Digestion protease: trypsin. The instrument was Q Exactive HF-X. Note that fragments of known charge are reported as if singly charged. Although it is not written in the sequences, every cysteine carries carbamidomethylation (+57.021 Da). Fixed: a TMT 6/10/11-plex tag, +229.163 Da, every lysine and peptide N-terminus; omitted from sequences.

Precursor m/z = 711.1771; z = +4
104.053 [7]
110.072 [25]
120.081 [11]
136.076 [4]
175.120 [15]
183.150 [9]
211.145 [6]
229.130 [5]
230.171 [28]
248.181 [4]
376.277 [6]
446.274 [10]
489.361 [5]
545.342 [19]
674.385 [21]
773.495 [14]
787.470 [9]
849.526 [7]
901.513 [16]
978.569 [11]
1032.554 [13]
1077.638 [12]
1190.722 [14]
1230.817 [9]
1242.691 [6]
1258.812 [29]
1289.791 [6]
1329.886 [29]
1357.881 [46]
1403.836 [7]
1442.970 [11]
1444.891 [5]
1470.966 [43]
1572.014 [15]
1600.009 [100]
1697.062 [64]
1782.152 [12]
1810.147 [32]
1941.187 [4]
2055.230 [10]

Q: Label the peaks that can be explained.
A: y(1)+ +R (175.12), y(4)+ +TVA (446.27), y(5)+ +V (545.34), y(6)+ +E (674.39), y(7)+ +L (787.47), y(8)+ +N (901.51), y(9)+ +M (1032.55), y(11)+ +PL (1242.69), b(3)+ +KAD (773.50), b(5)+ +KQ (1258.81), b(6)+ +V (1357.88), b(7)+ +L (1470.97), b(8)+ +E (1600.01), b(9)+ +P (1697.06), b(10)+ +L (1810.15), b(11)+ +M (1941.19), b(12)+ +N (2055.23), y(2)-NH3+ (229.13), a(5)+ (1230.82), a(6)+ (1329.89), a(7)+ (1442.97), a(8)+ (1572.01), a(10)+ (1782.15), internal PL-CO (183.15), internal PL (211.15), immonium M (104.05), tag ion (230.17)

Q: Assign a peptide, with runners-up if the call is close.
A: KADKQVLEPLMNLEVTVAR
Confidence: firm

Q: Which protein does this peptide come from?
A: Ribosome-releasing factor 2, mitochondrial (GFM2, Q969S9), residues 680 to 698.